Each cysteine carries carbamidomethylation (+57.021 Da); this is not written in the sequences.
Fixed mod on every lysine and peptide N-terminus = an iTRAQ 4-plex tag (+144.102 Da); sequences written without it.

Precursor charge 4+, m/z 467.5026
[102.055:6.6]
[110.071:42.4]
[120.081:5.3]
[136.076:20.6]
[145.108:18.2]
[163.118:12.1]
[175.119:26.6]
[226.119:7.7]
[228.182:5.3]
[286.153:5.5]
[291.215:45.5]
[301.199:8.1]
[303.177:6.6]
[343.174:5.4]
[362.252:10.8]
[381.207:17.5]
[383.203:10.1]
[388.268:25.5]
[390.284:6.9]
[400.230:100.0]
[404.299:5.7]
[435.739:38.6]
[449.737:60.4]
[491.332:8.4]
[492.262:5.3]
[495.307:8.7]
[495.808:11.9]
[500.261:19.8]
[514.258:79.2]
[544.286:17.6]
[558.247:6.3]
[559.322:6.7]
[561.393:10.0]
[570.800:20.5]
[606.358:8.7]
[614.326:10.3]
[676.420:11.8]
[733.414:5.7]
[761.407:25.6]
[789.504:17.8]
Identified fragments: 175.119 y1, 303.177 y2, 400.230 y3, 614.326 y5, 761.407 b5, 381.207 b5++, 449.737 b6++, 514.258 b7++, 343.174 b7+++, 570.800 b8++, 286.153 y2-NH3, 383.203 y3-NH3, 733.414 a5, 226.119 internal PQ, 102.055 E immonium, 110.071 H immonium, 120.081 F immonium, 145.108 whole tag
First choice: SRFPEHELIVDPQR - 99%
Chemical formula: C80[13C]3H131N24[15N]O24
Calculated monoisotopic mass: 1865.9870 Da
Error: -3.0 ppm
Matched intensity: 59%
Bonds covered: 8 of 13
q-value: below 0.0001
Observed mass: 1865.981 Da
Stretches of unproven order: S1-E5, V10-D11

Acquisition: The sample was sourced from Mus musculus. Experimental condition: material: sperm; itraq mix: Cmtm4 knockout and wild type. Protein cleavage by trypsin. The instrument in this experiment was Q Exactive.